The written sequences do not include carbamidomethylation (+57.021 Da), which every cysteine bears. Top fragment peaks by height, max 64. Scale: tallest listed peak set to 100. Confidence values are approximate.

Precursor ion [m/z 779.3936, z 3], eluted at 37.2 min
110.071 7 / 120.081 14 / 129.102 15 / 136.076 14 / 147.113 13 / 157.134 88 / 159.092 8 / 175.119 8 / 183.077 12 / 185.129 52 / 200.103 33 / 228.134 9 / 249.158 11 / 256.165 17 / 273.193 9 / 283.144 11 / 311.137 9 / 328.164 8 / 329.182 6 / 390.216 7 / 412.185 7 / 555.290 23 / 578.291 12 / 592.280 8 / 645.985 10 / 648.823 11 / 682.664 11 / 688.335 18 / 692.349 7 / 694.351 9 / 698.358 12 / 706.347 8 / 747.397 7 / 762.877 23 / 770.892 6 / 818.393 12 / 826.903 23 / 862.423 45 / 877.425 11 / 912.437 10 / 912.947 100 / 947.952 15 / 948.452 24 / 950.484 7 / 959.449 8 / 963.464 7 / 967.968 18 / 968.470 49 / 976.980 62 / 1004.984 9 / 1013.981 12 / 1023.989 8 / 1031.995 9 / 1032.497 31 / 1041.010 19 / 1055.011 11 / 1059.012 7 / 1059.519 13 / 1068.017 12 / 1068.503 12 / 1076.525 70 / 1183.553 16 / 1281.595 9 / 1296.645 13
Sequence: AIAQQTAQEVLGYNRDTSGWK (0.99)
Modified residues: none
Calculated mass: 2335.1557 Da
Intensity explained: 69%
Order taken from the database: A1-I2, G12-Y13, N14-D16, T17-S18, G19-W20
Ion assignments:
- y1-H2O, 129.102
- Imm-Y, 136.076
- y1, 147.113
- a2, 157.134
- Imm-W, 159.092
- b2, 185.129
- internal AQ, 200.103
- b3, 256.165
- internal AQQ, 328.164
- y3, 390.216
- y5, 578.291
- y10(2+), 592.280
- y11(2+), 648.823
- y12(2+), 698.358
- y13(2+), 762.877
- y14-NH3(2+), 818.393
- y14(2+), 826.903
- y15(2+), 862.423
- y16(2+), 912.947
- y8, 963.464
- y17-H2O(2+), 967.968
- y17-NH3(2+), 968.470
- y17(2+), 976.980
- y18-H2O(2+), 1031.995
- y18-NH3(2+), 1032.497
- y18(2+), 1041.010
- y19-NH3(2+), 1068.017
- y19(2+), 1076.525
- y10, 1183.553
- y11, 1296.645

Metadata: Sample conditions: run type: standard. Fragmentation used: HCD. The peptides are synthetic standards.